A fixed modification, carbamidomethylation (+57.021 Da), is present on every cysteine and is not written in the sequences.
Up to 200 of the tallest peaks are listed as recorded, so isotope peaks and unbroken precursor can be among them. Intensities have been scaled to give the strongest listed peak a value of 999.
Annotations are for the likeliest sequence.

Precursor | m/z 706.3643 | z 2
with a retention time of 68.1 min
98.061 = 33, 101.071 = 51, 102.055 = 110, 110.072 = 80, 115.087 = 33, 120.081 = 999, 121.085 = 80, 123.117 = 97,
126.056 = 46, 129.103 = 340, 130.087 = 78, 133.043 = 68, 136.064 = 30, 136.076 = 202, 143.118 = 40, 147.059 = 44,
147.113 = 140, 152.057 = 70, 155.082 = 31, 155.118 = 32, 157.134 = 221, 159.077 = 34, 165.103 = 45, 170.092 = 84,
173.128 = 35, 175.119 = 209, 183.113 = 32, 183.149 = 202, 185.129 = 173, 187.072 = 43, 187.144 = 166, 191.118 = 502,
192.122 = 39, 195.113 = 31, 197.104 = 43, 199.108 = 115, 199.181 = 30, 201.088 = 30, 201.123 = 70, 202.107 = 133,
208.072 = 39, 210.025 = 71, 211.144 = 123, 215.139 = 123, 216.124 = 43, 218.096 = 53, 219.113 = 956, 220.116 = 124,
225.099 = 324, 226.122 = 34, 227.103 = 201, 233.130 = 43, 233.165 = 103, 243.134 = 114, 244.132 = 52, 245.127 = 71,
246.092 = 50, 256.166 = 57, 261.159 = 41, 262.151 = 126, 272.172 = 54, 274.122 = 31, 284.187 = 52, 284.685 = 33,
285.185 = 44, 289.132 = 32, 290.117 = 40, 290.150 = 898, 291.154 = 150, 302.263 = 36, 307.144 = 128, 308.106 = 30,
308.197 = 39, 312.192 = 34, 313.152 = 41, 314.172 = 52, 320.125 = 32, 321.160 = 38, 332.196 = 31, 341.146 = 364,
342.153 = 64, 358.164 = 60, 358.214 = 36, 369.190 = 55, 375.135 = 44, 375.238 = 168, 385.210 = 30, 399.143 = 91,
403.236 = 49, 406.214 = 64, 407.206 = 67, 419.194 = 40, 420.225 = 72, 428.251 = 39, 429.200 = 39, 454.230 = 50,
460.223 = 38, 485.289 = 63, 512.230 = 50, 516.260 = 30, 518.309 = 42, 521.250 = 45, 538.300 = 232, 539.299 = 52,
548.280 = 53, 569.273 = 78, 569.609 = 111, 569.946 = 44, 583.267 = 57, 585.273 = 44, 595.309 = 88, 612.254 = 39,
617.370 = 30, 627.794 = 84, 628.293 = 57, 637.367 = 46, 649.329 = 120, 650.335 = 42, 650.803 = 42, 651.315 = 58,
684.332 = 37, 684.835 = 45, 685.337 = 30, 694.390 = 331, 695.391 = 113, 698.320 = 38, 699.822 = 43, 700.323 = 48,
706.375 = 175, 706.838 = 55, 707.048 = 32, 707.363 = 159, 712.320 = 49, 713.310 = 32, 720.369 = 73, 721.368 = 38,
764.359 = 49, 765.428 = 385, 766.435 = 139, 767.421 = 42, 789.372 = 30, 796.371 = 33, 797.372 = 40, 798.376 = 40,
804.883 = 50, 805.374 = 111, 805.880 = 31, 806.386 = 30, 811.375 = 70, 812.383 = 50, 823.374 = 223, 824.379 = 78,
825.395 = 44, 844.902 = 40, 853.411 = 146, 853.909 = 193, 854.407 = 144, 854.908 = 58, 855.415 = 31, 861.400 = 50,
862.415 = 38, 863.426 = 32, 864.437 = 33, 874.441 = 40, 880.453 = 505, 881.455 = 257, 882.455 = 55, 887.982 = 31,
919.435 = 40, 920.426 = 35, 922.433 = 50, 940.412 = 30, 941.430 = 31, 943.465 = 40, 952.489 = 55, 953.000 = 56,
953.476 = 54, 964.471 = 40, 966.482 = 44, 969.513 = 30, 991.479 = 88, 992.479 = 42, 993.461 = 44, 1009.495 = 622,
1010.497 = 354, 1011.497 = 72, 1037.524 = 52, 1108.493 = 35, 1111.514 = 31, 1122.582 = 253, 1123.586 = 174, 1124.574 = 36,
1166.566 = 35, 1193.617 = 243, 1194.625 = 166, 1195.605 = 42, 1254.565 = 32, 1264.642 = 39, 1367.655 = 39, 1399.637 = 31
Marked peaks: 102.055 [imm(E)]; 120.081 [imm(F)]; 121.085 [imm(F)+i]; 136.076 [imm(Y)]; 157.134 [internal AL-CO]; 159.077 [internal DA-CO]; 173.128 [internal IS-CO]; 175.119 [y1]; 183.113 [internal IS-H2O]; 185.129 [internal AL]; 187.072 [internal DA]; 191.118 [a2]; 192.122 [a2+i]; 201.123 [internal IS]; 215.139 [internal LE-CO]; 219.113 [b2]; 220.116 [b2+i]; 243.134 [internal LE]; 245.127 [y2-NH3]; 256.166 [internal AAL]; 262.151 [y2]; 290.150 [b3]; 291.154 [b3+i]; 314.172 [internal ALE]; 358.164 [internal LED]; 375.238 [y3]; 385.210 [internal AALE]; 403.236 [b4]; 429.200 [internal ALED]; 538.300 [y4]; 539.299 [y4+i]; 637.367 [y5]; 694.390 [y6]; 695.391 [y6+i]; 765.428 [y7]; 766.435 [y7+i]; 880.453 [y8]; 881.455 [y8+i]; 882.455 [y8+2i]; 991.479 [y9-H2O]; 992.479 [y9-H2O+i]; 1009.495 [y9]; 1010.497 [y9+i]; 1011.497 [y9+2i]; 1122.582 [y10]; 1123.586 [y10+i]; 1193.617 [y11]; 1194.625 [y11+i]
Proposed peptide: FAALEDAGVYISR
Estimated probability: 0.99
PTMs: none
Calculated mass: 1410.7143 Da
Precursor mass error: -0.2 ppm
Explained intensity: 51%
Cleavages seen: 11 of 12
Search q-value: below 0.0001
From protein: Succinate--CoA ligase [ADP-forming] subunit alpha, mitochondrial (SUCA, D7FJ40)
Location: 290-302
Protein's organism: Ectocarpus siliculosus
Precursor neutral mass: 1410.714 Da
Order not shown by the fragments: F1-A2

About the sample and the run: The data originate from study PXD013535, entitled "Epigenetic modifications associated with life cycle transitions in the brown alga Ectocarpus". This sample is of Ectocarpus siliculosus origin. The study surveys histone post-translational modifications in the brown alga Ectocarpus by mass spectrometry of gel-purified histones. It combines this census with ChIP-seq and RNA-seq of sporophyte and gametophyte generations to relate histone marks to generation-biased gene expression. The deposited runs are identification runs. Sample conditions: strain: Ec32; material: histones from isolated nuclei; extract: acid-extracted histones, SDS-PAGE gel band, protease digest. The proteins underwent trypsin digestion. MS instrument: Q Exactive HF-X | fragmentation: HCD.